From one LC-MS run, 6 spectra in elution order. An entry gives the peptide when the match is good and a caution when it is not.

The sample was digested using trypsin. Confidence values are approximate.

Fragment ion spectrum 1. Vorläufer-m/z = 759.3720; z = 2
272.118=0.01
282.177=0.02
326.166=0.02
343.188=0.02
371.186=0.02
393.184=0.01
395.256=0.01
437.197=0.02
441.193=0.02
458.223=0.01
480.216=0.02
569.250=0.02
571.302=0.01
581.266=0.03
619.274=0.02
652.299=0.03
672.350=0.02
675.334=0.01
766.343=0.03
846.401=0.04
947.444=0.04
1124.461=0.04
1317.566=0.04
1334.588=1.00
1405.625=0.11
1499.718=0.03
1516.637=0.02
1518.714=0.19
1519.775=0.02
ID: GVDVSITGNSTNPTR [high]
Molecular formula: C61H104N20O25
Matched intensity: 9%
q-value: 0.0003
Peak identities: {"272.118": "b3", "371.186": "b4", "458.223": "b5", "571.302": "b6", "672.350": "b7", "675.334": "y6", "846.401": "y8", "947.444": "y9"}

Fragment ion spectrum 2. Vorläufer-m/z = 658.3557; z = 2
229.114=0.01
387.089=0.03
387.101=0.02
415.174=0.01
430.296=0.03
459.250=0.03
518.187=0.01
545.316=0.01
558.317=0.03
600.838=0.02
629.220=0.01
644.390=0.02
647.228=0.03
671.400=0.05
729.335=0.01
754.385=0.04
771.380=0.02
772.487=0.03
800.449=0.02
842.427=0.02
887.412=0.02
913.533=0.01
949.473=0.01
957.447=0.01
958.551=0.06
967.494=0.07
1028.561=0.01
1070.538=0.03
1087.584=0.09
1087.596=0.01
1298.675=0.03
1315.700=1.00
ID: DIEGEKVDALVK [high]
Molecular formula: C57H98N14O21
Matched intensity: 70%
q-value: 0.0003
Peak identities: {"229.114": "b2", "415.174": "b4", "430.296": "y4", "545.316": "y5", "600.838": "y11^2", "644.390": "y6", "771.380": "b7", "772.487": "y7", "957.447": "b9", "958.551": "y9", "1070.538": "b10", "1087.596": "y10", "1315.700": "parent"}

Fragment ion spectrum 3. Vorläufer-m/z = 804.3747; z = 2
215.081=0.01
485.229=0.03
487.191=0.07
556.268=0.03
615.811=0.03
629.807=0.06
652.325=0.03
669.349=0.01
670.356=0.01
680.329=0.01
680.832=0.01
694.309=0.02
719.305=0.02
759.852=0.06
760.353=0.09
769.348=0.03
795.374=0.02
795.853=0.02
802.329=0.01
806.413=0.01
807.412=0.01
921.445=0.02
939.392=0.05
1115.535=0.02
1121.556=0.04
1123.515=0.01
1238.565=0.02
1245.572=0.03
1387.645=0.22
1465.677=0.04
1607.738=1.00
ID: AANLDAIHDTVHEMA [very high]
Molecular formula: C67H106N20O24S
Matched intensity: 90%
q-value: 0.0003
Peak identities: {"485.229": "b5", "487.191": "y4", "556.268": "b6", "629.807": "b12^2", "652.325": "b7-NH3", "669.349": "b7", "759.852": "b14^2", "760.353": "y14-NH3^2", "795.374": "parent-H2O^2", "795.853": "parent-NH3^2", "802.329": "y7", "806.413": "b8", "921.445": "b9", "939.392": "y8", "1121.556": "b11", "1123.515": "y10", "1238.565": "y11", "1387.645": "b13", "1465.677": "y13", "1607.738": "parent"}

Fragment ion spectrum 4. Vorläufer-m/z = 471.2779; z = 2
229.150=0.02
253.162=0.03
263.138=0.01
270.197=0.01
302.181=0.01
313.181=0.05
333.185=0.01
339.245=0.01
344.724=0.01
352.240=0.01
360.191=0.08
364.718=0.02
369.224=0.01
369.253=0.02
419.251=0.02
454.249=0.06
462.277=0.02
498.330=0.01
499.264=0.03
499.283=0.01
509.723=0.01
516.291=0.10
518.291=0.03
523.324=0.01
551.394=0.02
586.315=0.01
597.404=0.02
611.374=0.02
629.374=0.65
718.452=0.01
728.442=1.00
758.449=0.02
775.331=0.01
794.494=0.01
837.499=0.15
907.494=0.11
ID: NVVLRPLM [very high]
Molecular formula: C42H76N12O10S
Matched intensity: 73%
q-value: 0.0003
Peak identities: {"263.138": "y2", "313.181": "b3", "360.191": "y3", "462.277": "parent-H2O^2", "499.264": "y4-NH3", "516.291": "y4", "629.374": "y5", "728.442": "y6"}

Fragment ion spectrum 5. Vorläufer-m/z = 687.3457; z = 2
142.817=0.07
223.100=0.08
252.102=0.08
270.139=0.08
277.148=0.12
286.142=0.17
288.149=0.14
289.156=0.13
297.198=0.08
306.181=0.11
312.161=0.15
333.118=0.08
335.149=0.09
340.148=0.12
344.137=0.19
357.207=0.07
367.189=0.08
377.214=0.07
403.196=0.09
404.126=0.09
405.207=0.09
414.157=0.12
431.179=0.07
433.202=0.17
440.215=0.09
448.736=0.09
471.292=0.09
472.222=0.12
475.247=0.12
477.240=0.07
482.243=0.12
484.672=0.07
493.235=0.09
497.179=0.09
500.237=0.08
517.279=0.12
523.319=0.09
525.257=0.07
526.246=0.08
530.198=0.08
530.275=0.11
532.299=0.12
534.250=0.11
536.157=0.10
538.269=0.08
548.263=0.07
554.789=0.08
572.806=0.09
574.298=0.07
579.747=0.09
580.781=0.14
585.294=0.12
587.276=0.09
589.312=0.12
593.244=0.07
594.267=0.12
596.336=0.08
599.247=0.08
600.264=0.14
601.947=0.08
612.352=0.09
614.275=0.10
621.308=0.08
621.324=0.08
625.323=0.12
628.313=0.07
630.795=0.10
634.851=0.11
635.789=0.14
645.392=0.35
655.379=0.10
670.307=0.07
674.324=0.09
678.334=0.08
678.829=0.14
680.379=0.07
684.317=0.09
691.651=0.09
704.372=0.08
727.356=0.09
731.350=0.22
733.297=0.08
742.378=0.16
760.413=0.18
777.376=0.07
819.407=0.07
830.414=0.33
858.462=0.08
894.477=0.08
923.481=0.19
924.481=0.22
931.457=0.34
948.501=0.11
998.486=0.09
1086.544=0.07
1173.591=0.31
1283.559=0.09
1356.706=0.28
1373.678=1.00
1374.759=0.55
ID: SISYYDLGVATGK [high]
Molecular formula: C62H96N14O21
Matched intensity: 16%
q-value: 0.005
Peak identities: {"433.202": "b4-H2O", "532.299": "y6", "614.275": "b5", "645.392": "y7", "678.334": "parent-H2O^2", "678.829": "parent-NH3^2", "760.413": "y8", "923.481": "y9", "924.481": "y9 isotope", "998.486": "b9", "1086.544": "y10", "1173.591": "y11"}

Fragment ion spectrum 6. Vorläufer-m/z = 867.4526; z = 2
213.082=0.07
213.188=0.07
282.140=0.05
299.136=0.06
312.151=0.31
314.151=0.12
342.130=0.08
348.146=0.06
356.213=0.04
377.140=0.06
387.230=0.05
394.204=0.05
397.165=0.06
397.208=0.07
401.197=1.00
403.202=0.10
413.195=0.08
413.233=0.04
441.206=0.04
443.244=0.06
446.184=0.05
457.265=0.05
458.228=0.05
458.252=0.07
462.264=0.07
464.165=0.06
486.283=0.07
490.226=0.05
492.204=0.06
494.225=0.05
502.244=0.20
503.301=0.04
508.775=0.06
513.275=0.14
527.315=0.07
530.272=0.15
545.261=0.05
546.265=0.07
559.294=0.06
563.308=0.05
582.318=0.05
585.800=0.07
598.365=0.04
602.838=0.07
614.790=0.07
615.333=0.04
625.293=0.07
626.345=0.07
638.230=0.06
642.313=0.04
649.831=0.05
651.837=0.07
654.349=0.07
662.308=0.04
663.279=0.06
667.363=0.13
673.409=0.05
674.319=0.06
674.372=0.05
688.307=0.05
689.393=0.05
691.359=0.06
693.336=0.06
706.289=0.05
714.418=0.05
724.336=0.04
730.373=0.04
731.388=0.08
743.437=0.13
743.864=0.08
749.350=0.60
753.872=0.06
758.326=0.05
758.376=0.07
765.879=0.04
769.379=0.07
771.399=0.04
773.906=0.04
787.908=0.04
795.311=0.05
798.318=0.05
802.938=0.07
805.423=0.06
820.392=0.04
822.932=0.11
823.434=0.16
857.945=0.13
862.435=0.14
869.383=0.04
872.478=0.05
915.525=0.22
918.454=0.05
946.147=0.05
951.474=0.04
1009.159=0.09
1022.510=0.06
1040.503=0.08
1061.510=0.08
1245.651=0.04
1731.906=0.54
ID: VLETSIDLLGFSAPDR picked at isotope +1 [moderate]
Peak identities: {"441.206": "y4-NH3", "443.244": "b4", "458.228": "y4", "530.272": "b5", "545.261": "y5", "546.265": "y5 isotope", "674.319": "y6-H2O", "749.350": "y7", "758.376": "b7", "857.945": "parent-H2O^2", "862.435": "y8"}